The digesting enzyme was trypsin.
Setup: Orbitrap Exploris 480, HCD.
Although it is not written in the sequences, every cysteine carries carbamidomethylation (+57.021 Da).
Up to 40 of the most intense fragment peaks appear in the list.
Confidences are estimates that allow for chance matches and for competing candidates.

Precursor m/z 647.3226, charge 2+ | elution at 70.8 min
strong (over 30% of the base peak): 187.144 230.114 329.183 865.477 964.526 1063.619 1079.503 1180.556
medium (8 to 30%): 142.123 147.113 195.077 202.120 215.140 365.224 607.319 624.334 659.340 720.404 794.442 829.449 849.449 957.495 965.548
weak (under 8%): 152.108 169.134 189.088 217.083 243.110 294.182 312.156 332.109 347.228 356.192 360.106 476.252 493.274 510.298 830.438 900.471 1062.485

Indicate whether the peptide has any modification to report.
No reportable modification.

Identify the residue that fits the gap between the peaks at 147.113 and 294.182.
gap=147.069; residue=phenylalanine (F); residue mass=147.068

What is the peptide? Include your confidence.
LTDDELNQAFK, probability 0.99

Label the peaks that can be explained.
147.11 y1; 294.18 y2; 365.22 y3; 493.27 y4; 607.32 y5; 720.40 y6; 849.45 y7; 1079.50 y9; 1180.56 y10; 215.14 b2; 476.25 y4-NH3; 1062.49 y9-NH3; 312.16 b3-H2O; 187.14 a2; 332.11 internal TDD; 356.19 internal LNQ; 360.11 internal DDE
Probable co-eluting peptide: TQVVAGINYSLK (2+, m/z 646.86): 230.11 b2; 329.18 b3; 347.23 y3; 624.33 y5; 794.44 y7; 865.48 y8; 1063.62 y10